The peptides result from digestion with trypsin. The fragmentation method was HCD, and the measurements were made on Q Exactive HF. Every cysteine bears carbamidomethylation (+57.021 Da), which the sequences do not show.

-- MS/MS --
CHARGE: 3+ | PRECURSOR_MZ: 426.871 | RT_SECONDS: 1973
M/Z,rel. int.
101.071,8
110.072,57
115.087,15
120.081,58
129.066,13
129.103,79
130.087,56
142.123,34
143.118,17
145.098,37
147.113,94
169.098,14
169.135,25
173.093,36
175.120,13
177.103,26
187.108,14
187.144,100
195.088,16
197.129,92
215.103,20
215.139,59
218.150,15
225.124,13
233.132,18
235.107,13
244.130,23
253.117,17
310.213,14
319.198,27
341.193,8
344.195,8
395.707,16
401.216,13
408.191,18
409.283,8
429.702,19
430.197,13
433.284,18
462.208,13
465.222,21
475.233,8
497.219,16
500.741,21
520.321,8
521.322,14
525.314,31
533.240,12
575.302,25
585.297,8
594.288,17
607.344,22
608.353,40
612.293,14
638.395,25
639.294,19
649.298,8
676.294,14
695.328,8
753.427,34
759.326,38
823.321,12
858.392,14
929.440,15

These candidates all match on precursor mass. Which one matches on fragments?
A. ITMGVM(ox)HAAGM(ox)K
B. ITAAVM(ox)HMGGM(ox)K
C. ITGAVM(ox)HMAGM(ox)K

Answer: B
Matches among the b and y ions: 3 for A, 6 for B and 2 for C.

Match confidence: fairly high, 90%
Not ruled out: ITAAVM(ox)HM(ox)GGMK (very low, 5%)
Marked peaks (best match):
- 147.113: y1 +K
- 408.191: y4 +GGM(ox)
- 676.294: y6 +HM
- 823.321: y7 +M(ox)
- 497.219: y9++ +AV
- 215.139: b2 +IT
- 129.103: y1-H2O
- 130.087: y1-NH3
- 344.195: y4-CH4SO
- 475.233: y5-CH4SO
- 612.293: y6-CH4SO
- 759.326: y7-CH4SO
- 858.392: y8-CH4SO
- 929.440: y9-CH4SO
- 465.222: y9-CH4SO++
- 197.129: b2-H2O
- 187.144: a2
- 244.130: TAA internal
- 110.072: immonium H